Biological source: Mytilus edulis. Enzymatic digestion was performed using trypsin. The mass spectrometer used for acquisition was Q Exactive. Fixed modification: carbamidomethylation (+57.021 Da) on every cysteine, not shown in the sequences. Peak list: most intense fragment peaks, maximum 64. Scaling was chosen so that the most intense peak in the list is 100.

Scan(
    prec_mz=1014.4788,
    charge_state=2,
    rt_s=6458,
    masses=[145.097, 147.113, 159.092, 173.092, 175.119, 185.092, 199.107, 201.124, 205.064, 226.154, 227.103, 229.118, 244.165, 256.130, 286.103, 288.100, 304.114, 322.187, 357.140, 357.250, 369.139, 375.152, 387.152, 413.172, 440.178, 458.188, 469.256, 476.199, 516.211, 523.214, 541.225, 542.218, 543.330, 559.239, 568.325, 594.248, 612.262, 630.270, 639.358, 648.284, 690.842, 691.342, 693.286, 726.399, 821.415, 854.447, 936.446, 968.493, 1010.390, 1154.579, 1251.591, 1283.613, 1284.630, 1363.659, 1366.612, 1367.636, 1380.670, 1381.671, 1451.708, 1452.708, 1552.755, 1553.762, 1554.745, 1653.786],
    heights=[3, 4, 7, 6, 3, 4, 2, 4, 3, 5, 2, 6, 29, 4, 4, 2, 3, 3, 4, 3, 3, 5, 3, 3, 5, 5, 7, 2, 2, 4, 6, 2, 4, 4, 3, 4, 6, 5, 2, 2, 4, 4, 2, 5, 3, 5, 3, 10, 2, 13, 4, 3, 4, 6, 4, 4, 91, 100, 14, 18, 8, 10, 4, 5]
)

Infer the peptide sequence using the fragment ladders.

From precursor m/z 1014.4788 and charge 2+, the neutral mass comes to 2026.943 Da.

The y series is read from the C-terminus and starts from water plus a proton (19.018):
y1 175.119: +156.101 = R
y2 322.187: +147.068 = F
y3 469.256: +147.069 = F
y4 568.325: +99.069 = V
y5 639.358: +71.033 = A
y6 726.399: +87.041 = S
y7 854.447: +128.048 = Q
y8 968.493: +114.046 = N
y9 1154.579: +186.086 = W
y10 1283.613: +129.034 = E
y11 1380.670: +97.057 = P
y12 1451.708: +71.038 = A
y13 1552.755: +101.047 = T
y14 1653.786: +101.031 = T
What remains between the final y ion and the whole peptide (MH+)? 374.16 = a gap that this step does not resolve

b fragments, read from the N-terminus, starting with one proton (1.007):
b2 173.092: +172.085 = tentatively A + T, order unknown
b4 375.152: +202.060 = tentatively A + M, or D + S, order unknown
b5 476.199: +101.047 = T
b7 648.284: +172.085 = tentatively A + T, order unknown

These steps get as far as {172.085}{202.060}TTAPEWNQSAVFFR, leaving the gaps open.

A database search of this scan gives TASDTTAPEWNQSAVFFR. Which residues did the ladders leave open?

Gap 172.085 -> TA (172.085)
Gap 202.060 -> SD (202.059)
Its calculated mass is 2026.938 Da, and the precursor gives 2026.943.

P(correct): 99%
Peak identities: y1 at 175.12, y2 at 322.19, y3 at 469.26, y4 at 568.33, y5 at 639.36, y6 at 726.40, y7 at 854.45, y8 at 968.49, y9 at 1154.58, y10 at 1283.61, y11 at 1380.67, y11^2 at 690.84, y12 at 1451.71, y13 at 1552.76, y14 at 1653.79, b2 at 173.09, b4 at 375.15, b5 at 476.20, b7 at 648.28, y11-17 at 1363.66, b4-18 at 357.14, b5-18 at 458.19, b6-18 at 559.24, b7-18 at 630.27, a2 at 145.10, internal PE-28 at 199.11, internal PE at 227.10, internal SDT-18 at 286.10, internal SDT at 304.11, Imm-W at 159.09, y11^2 M+1 at 691.34, y11 M+1 at 1381.67, y12 M+1 at 1452.71, y13 M+1 at 1553.76